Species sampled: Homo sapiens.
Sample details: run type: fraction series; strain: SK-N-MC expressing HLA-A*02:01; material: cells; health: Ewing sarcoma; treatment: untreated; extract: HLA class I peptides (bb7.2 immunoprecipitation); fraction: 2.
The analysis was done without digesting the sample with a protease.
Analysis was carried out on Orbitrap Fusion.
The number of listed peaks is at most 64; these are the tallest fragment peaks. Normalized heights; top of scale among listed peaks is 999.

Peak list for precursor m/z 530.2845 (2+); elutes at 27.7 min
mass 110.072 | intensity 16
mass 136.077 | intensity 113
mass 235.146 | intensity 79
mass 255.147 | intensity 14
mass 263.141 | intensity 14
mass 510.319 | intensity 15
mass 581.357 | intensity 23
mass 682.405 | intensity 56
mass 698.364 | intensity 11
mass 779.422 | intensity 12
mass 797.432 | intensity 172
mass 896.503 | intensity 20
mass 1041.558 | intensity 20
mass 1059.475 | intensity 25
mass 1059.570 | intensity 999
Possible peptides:
- YVDTAVRHV - 99%
Mods: none
Theoretical neutral mass: 1058.5509 Da
Share of listed intensity explained: 96%
Cleavages seen: 6 of 8
Source protein: Small ribosomal subunit protein uS3 (RPS3, P23396)
Position in protein: 167-175
Protein's organism: Homo sapiens
Fragment assignments: 255.147 y2, 510.319 y4, 581.357 y5, 682.405 y6, 797.432 y7, 896.503 y8, 263.141 b2, 779.422 y7-H2O, 235.146 a2, 1059.570 p, 110.072 Imm-H, 136.077 Imm-Y